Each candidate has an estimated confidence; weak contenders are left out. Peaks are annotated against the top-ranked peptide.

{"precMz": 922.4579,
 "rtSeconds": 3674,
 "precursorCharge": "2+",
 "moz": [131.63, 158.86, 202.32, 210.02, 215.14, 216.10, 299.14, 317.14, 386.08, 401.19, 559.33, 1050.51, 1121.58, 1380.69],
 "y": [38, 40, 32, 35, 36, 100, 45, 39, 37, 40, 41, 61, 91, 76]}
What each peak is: {"216.10": "b2", "1121.58": "y10", "1380.69": "y13", "299.14": "b3-H2O", "317.14": "b3"}
Rank 1: SQTFSTAADFQTAVEIK [probable]
PTMs: none
Calculated monoisotopic mass: 1842.9000 Da
Mass error: +0.7 ppm
Share of listed intensity explained: 49%
Cleavages seen: 4 of 16
From protein: Iron-sulfur cluster biogenesis chaperone, mitochondrial (ASPBRDRAFT_43214, A0A1L9UJH7)
Position in protein: 460-476
Neutral mass: 1842.901 Da
Residues whose order the peaks leave open: S1-Q2, S5-A7, A8-K17

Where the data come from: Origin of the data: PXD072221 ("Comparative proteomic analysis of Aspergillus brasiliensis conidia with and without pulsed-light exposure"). Source species: Aspergillus brasiliensis CBS 101740. Experimental condition: strain: CBS 101740; material: conidia; treatment: pulsed light; dose: 1.24 J/cm2. The digestion used trypsin. Instrument | Q Exactive HF.